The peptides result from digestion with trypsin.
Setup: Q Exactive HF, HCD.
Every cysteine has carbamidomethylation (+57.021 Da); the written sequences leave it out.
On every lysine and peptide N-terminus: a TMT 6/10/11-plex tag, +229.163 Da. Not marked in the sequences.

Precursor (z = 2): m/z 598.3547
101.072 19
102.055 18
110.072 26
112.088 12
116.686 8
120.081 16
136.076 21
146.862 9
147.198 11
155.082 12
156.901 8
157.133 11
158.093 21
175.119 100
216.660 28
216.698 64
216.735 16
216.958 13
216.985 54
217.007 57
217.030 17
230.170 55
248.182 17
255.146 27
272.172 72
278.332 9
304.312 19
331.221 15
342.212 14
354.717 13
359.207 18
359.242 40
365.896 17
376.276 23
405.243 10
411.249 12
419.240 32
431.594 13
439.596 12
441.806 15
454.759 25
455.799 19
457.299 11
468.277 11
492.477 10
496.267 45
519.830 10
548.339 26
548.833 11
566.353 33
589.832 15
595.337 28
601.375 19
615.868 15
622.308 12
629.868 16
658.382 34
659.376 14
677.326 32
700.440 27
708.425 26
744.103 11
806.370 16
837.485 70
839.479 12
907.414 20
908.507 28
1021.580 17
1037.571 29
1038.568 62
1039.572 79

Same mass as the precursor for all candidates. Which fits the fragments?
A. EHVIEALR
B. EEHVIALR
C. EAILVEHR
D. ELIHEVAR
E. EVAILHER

Final answer: A, EHVIEALR. b and y ions matched: 14 for A, 8 for B, 4 for C, 4 for D and 4 for E.

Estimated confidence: 99%
Fragment matches: immonium E = 102.055 | immonium H = 110.072 | immonium R-NH3 = 112.088 | y1-NH3 = 158.093 | y1 = 175.119 | cleaved tag = 230.170 | a1 = 331.221 | y3-NH3 = 342.212 | b4 2+ = 354.717 | b1 = 359.207 | y3 = 359.242 | b5 2+ = 419.240 | b6 2+ = 454.759 | a2 = 468.277 | b2 = 496.267 | parent-NH3 2+ = 589.832 | b3 = 595.337 | y5 = 601.375 | y6 = 700.440 | b4 = 708.425 | y7 = 837.485 | b6 = 908.507 | b7 = 1021.580